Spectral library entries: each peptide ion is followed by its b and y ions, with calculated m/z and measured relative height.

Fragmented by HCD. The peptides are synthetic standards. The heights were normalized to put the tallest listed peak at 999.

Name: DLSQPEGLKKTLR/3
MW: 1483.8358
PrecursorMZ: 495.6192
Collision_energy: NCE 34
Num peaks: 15
175.119 222 y1
229.118 197 b2
288.203 25 y2
316.150 37 b3
389.251 49 y3
408.277 99 y7^2+
472.798 49 y8^2+
517.346 62 y4
521.324 999 y9^2+
585.354 25 y10^2+
628.870 234 y11^2+
645.441 49 y5
815.546 49 y7
944.589 25 y8
1041.641 123 y9

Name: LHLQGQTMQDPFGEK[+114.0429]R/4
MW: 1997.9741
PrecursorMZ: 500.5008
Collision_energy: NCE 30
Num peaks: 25
175.119 90 y1
251.150 350 b2
273.653 60 y3^2+
275.161 90 b5^2+
302.164 40 y4^2+
339.190 30 b6^2+
364.234 240 b3
375.698 30 y5^2+
389.714 60 b7^2+
417.257 230 y2
424.225 629 y6^2+
481.738 120 y7^2+
492.293 210 b4
545.767 100 y8^2+
546.299 210 y3
549.314 160 b5
603.321 999 y4
611.288 80 y9^2+
661.812 90 y10^2+
677.373 190 b6
750.389 330 y5
778.421 150 b7
847.442 789 y6
962.469 210 y7
1090.528 60 y8

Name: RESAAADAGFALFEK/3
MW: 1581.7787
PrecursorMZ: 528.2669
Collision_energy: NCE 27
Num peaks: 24
147.113 80 y1
276.155 60 y2
293.651 110 b6^2+
351.164 140 b7^2+
377.710 80 y6^2+
386.683 120 b8^2+
415.194 80 b9^2+
423.224 190 y3
444.220 120 b4
488.728 30 b10^2+
515.257 490 b5
524.246 60 b11^2+
536.308 230 y4
586.294 340 b6
607.345 999 y5
701.321 859 b7
754.413 300 y6
772.358 120 b8
811.435 739 y7
829.380 390 b9
882.472 170 y8
976.448 30 b10
997.499 120 y9
1047.485 20 b11